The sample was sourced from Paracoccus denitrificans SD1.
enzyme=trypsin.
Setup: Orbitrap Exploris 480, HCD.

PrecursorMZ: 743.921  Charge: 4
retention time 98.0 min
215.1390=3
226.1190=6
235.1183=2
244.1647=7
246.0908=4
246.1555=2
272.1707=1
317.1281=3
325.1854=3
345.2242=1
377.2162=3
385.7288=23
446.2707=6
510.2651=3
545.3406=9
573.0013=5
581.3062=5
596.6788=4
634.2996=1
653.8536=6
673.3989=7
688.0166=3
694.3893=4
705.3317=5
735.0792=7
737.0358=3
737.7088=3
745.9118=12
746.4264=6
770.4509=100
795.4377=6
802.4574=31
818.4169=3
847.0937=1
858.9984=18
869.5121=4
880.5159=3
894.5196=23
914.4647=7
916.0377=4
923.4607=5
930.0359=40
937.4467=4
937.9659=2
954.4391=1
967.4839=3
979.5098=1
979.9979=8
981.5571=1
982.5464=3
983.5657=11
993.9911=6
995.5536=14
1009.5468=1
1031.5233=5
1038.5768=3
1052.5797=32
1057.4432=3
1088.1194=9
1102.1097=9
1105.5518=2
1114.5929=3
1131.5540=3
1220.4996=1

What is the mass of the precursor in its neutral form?
2971.655 Da, found by subtracting 1.00728 from the m/z and multiplying the difference by 4.

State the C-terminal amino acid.
Arginine [R].

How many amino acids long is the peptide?
27 residues.

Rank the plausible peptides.
FQPQRPLRPADLALLAAMNVPQVTVAR
Confidence: 99%

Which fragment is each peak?
770.4509 -> y7+, 930.0359 -> b17++, 1052.5797 -> b19++, 802.4574 -> b14++, 385.7288 -> y7++, 894.5196 -> b16++, 858.9984 -> b15++, 995.5536 -> b18++, 745.9118 -> b13++, 983.5657 -> y9+, 545.3406 -> y5+, 1102.1097 -> b20++, 735.0792 -> b20+++, 673.3989 -> y6+, 653.8536 -> b11++, 226.1190 -> internal QP, 446.2707 -> y4+, 573.0013 -> b15+++, 246.0908 -> internal MN, 869.5121 -> y8+, 596.6788 -> b16+++, 1114.5929 -> y10+, 317.1281 -> internal AMN, 377.2162 -> y7-NH3++, 325.1854 -> internal VPQ, 246.1555 -> y2+, 345.2242 -> y3+